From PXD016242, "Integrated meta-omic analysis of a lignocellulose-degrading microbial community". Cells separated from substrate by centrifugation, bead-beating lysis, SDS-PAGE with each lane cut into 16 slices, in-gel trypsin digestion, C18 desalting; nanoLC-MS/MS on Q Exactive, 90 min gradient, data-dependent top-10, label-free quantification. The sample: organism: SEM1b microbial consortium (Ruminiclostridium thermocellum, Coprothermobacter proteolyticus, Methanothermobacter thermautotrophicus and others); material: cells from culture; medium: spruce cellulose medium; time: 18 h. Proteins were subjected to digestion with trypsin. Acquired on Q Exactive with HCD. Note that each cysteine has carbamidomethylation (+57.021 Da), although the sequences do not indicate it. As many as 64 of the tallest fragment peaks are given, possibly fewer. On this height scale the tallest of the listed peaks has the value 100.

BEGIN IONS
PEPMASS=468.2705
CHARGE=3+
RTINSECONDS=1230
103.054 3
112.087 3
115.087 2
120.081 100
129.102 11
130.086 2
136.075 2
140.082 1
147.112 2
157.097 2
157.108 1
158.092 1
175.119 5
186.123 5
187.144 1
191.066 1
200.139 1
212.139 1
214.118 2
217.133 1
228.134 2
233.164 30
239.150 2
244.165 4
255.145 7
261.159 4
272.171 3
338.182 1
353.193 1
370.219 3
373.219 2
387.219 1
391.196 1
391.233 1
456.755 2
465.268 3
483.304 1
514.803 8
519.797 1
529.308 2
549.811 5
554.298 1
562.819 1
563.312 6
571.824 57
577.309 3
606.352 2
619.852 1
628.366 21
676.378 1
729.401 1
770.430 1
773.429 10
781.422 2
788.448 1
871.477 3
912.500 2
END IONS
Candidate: FLNVRPFGVTPR (prob. 99%)
Error: +1.1 ppm
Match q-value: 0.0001
Taxon: Acetivibrio thermocellus
Residues the ladder does not order: G8-V9
Peak annotations:
| m/z | ion |
|---|---|
| 112.087 | R-17 immonium |
| 120.081 | F immonium |
| 129.102 | int GV-28 |
| 157.097 | int GV |
| 157.108 | y1-18 |
| 158.092 | y1-17 |
| 175.119 | y1 |
| 186.123 | int NV-28 |
| 214.118 | int NV |
| 228.134 | y4-17^2 |
| 233.164 | a2 |
| 255.145 | y2-17 |
| 261.159 | b2 |
| 272.171 | y2 |
| 370.219 | int NVR |
| 373.219 | y3 |
| 387.219 | y7^2 |
| 456.755 | y8-17^2 |
| 465.268 | y8^2 |
| 483.304 | int LNVR |
| 514.803 | y9^2 |
| 529.308 | y5 |
| 562.819 | y10-18^2 |
| 563.312 | y10-17^2 |
| 571.824 | y10^2 |
| 619.852 | y11-17^2 |
| 628.366 | y11^2 |
| 676.378 | y6 |
| 773.429 | y7 |
| 912.500 | y8-17 |